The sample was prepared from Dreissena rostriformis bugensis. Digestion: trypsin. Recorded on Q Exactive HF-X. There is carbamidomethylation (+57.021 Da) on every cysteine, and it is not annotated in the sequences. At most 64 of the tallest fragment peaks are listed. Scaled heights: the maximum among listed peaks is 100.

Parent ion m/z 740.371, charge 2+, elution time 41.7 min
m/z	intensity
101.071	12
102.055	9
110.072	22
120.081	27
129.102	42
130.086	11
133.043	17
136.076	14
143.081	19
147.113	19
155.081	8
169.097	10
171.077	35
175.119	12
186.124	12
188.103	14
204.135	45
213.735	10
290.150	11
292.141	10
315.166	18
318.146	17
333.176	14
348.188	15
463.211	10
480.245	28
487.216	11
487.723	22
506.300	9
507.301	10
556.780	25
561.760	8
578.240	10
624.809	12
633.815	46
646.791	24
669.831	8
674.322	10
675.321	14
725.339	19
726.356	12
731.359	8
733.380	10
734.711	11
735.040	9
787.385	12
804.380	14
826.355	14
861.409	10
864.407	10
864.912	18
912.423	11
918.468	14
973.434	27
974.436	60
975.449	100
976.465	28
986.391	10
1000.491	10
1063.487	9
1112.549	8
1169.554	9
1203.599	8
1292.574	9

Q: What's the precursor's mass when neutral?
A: The neutral mass is 1478.727 Da, from (m/z − 1.00728) × 2.

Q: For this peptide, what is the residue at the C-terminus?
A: Lysine [K].

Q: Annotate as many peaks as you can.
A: 147.113 (y1 +K); 204.135 (y2 +G); 333.176 (y3 +E); 480.245 (y4 +F); 733.380 (y7 +GPV); 918.468 (y10 +GGA); 1112.549 (y12 +HG); 556.780 (y12²⁺); 1169.554 (y13 +G); 633.815 (y14²⁺ +P); 143.081 (b2 +AA); 804.380 (b11); 1000.491 (b13 +PV); 129.102 (y1-H2O); 130.086 (y1-NH3); 315.166 (y3-H2O); 463.211 (y4-NH3); 787.385 (y8-NH3); 624.809 (y14-H2O²⁺); 186.124 (a3); 731.359 (prec-H2O²⁺); 292.141 (int PGH); 102.055 (Imm-E); 110.072 (Imm-H); 120.081 (Imm-F)

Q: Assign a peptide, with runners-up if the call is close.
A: AAAPGHGGGAGPVFEGK
ID confidence: 0.99